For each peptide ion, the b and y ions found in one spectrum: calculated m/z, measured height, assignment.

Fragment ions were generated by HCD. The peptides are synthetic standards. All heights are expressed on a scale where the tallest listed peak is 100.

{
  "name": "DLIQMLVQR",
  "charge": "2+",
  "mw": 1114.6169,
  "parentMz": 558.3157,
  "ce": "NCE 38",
  "MZ": [175.119, 229.118, 303.178, 342.202, 402.246, 470.261, 515.330, 601.301, 646.370, 774.429, 887.513],
  "intensity": [22, 47, 15, 8, 23, 2, 34, 2, 76, 100, 30],
  "label": ["y1", "b2", "y2", "b3", "y3", "b4", "y4", "b5", "y5", "y6", "y7"]
}

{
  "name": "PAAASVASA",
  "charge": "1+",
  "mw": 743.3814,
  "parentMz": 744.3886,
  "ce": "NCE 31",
  "MZ": [169.097, 240.134, 248.124, 311.171, 398.203, 497.272, 568.309, 655.341],
  "intensity": [26, 87, 9, 100, 69, 27, 21, 9],
  "label": ["b2", "b3", "y3", "b4", "b5", "b6", "b7", "b8"]
}

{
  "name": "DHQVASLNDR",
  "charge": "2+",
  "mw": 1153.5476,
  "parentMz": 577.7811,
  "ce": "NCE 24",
  "MZ": [175.119, 253.093, 290.146, 381.152, 404.189, 451.738, 480.220, 517.273, 520.268, 551.257, 604.305, 638.289, 675.342, 774.410, 865.416, 902.469, 980.443],
  "intensity": [9, 100, 2, 53, 5, 2, 37, 6, 41, 16, 25, 3, 65, 63, 2, 86, 5],
  "label": ["y1", "b2", "y2", "b3", "y3", "y8++", "b4", "y4", "y9++", "b5", "y5", "b6", "y6", "y7", "b8", "y8", "b9"]
}

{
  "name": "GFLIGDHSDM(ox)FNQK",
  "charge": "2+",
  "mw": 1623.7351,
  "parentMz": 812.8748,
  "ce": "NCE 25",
  "MZ": [147.113, 205.097, 275.171, 318.181, 389.214, 431.265, 511.722, 536.283, 569.235, 597.746, 603.314, 654.288, 675.793, 683.318, 710.830, 739.822, 740.373, 784.364, 798.345, 827.405, 885.377, 942.432, 1022.436, 1089.467, 1137.463, 1194.484, 1236.535, 1307.568, 1350.578, 1478.637],
  "intensity": [8, 24, 16, 100, 16, 16, 6, 6, 6, 35, 6, 73, 6, 22, 43, 8, 20, 6, 12, 6, 18, 25, 31, 4, 20, 92, 18, 20, 18, 6],
  "label": ["y1", "b2", "y2", "b3", "y3", "b4", "y8++", "y4", "y9++", "y10++", "b6", "y11++", "b12++", "y5", "y12++", "b13++", "b7", "y13++", "y6", "b8", "y7", "b9", "y8", "b10", "y9", "y10", "b11", "y11", "b12", "b13"]
}

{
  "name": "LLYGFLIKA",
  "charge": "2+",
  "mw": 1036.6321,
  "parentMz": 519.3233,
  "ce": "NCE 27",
  "MZ": [218.150, 227.175, 331.234, 390.239, 406.239, 444.318, 591.386, 594.329, 648.408, 707.413, 811.471, 924.555],
  "intensity": [10, 34, 4, 2, 6, 3, 3, 9, 19, 5, 100, 15],
  "label": ["y2", "b2", "y3", "b3", "y7++", "y4", "y5", "b5", "y6", "b6", "y7", "y8"]
}

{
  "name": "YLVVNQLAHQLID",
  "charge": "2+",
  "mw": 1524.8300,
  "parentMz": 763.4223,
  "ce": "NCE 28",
  "MZ": [134.045, 247.129, 277.155, 376.223, 475.292, 519.790, 583.819, 589.334, 625.330, 640.362, 696.367, 696.904, 717.393, 809.452, 830.477, 937.510, 1038.573, 1051.553, 1150.621, 1166.632, 1249.690, 1279.716],
  "intensity": [1, 22, 100, 47, 8, 3, 60, 4, 15, 20, 9, 2, 5, 7, 4, 5, 5, 27, 31, 15, 21, 28],
  "label": ["y1", "y2", "b2", "b3", "b4", "b9++", "b10++", "b5", "y5", "b11++", "y6", "b12++", "b6", "y7", "b7", "y8", "b9", "y9", "y10", "b10", "y11", "b11"]
}

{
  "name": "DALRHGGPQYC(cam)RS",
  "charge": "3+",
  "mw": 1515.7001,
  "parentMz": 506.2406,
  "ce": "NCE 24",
  "MZ": [405.682, 466.738, 665.825],
  "intensity": [100, 50, 50],
  "label": ["y6++", "b9++", "y11++"]
}

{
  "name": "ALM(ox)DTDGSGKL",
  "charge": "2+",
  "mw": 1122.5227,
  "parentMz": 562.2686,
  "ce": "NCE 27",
  "MZ": [132.102, 185.128, 260.197, 317.218, 332.164, 404.250, 447.191, 461.272, 470.208, 496.721, 526.750, 548.238, 576.299, 663.265, 677.346, 720.287, 792.373, 807.319, 864.340, 939.409, 992.435, 1052.493],
  "intensity": [4, 43, 5, 9, 22, 6, 8, 20, 74, 4, 43, 7, 20, 3, 26, 2, 74, 2, 3, 100, 2, 1],
  "label": ["y1", "b2", "y2", "y3", "b3", "y4", "b4", "y5", "y9++", "b10++", "y10++", "b5", "y6", "b6", "y7", "b7", "y8", "b8", "b9", "y9", "b10", "y10"]
}

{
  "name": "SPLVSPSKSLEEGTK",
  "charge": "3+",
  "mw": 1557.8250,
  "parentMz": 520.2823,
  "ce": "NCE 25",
  "MZ": [147.113, 185.092, 298.176, 305.182, 397.245, 434.225, 484.277, 489.759, 538.285, 563.267, 581.801, 631.335, 668.361, 676.351, 687.877, 736.404, 763.383, 1075.563],
  "intensity": [2, 22, 24, 4, 14, 4, 4, 2, 33, 6, 100, 73, 2, 4, 98, 8, 12, 4],
  "label": ["y1", "b2", "b3", "y3", "b4", "y4", "b5", "y9++", "y10++", "y5", "y11++", "y12++", "b7", "y6", "y13++", "y14++", "y7", "y10"]
}

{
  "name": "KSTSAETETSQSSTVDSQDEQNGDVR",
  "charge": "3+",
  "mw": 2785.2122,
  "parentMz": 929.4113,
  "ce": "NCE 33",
  "MZ": [175.119, 274.187, 389.214, 446.236, 468.219, 475.251, 560.279, 604.294, 619.281, 688.337, 705.341, 817.380, 834.384, 932.407, 935.432, 1022.464, 1060.465, 1147.497, 1150.522, 1237.554, 1262.524, 1361.593, 1425.634, 1462.641, 1636.704],
  "intensity": [19, 100, 5, 14, 5, 6, 22, 15, 8, 18, 8, 34, 24, 48, 19, 10, 13, 31, 12, 9, 64, 16, 4, 7, 6],
  "label": ["y1", "y2", "y3", "y4", "b9++", "b5", "y5", "b6", "b12++", "y6", "b7", "y7", "b8", "y8", "b9", "b10", "y9", "y10", "b11", "b12", "y11", "y12", "b14", "y13", "y15"]
}

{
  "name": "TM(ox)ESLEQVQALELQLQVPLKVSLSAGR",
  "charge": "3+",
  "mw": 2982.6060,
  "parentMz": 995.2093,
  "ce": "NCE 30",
  "MZ": [175.119, 232.140, 249.090, 378.133, 390.210, 465.165, 503.294, 514.317, 578.249, 590.326, 689.394, 707.292, 748.451, 804.993, 817.489, 835.350, 869.515, 926.057, 961.575, 1025.605, 1027.626, 1075.139, 1126.694, 1203.689, 1367.837, 1495.896],
  "intensity": [19, 3, 48, 32, 6, 19, 3, 13, 10, 19, 13, 13, 3, 3, 6, 10, 10, 13, 16, 29, 100, 13, 23, 19, 13, 10],
  "label": ["y1", "y2", "b2", "b3", "y4", "b4", "y5", "y10++", "b5", "y6", "y7", "b6", "y14++", "y15++", "y8", "b7", "y16++", "y17++", "y18++", "y19++", "y10", "y20++", "y11", "y22++", "y13", "y14"]
}

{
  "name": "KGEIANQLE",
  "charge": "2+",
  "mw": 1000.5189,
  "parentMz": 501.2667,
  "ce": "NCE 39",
  "MZ": [148.060, 186.124, 250.147, 261.145, 307.169, 315.166, 371.198, 428.250, 499.287, 613.330, 741.389, 854.473],
  "intensity": [100, 6, 10, 27, 13, 14, 15, 66, 51, 26, 40, 3],
  "label": ["y1", "b2", "b5++", "y2", "b6++", "b3", "b7++", "b4", "b5", "b6", "b7", "b8"]
}

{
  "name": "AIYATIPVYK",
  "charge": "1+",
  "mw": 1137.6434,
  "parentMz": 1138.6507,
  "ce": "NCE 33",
  "MZ": [185.128, 310.176, 348.192, 409.245, 419.229, 506.297, 520.277, 619.381, 633.361, 720.429, 791.466, 954.529],
  "intensity": [3, 25, 11, 3, 11, 100, 18, 6, 3, 4, 2, 2],
  "label": ["b2", "y2", "b3", "y3", "b4", "y4", "b5", "y5", "b6", "y6", "y7", "y8"]
}

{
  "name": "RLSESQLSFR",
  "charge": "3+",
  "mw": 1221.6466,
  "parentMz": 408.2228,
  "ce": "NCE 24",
  "MZ": [175.119, 205.113, 261.655, 270.192, 287.153, 322.187, 351.182, 357.224, 407.725, 409.219, 486.267, 522.303, 573.299, 650.362, 701.358, 737.394, 814.442],
  "intensity": [8, 3, 5, 8, 5, 12, 2, 12, 2, 100, 58, 86, 30, 10, 54, 2, 2],
  "label": ["y1", "y3++", "y4++", "b2", "b5++", "y2", "b6++", "b3", "b7++", "y3", "b4", "y4", "b5", "y5", "b6", "y6", "b7"]
}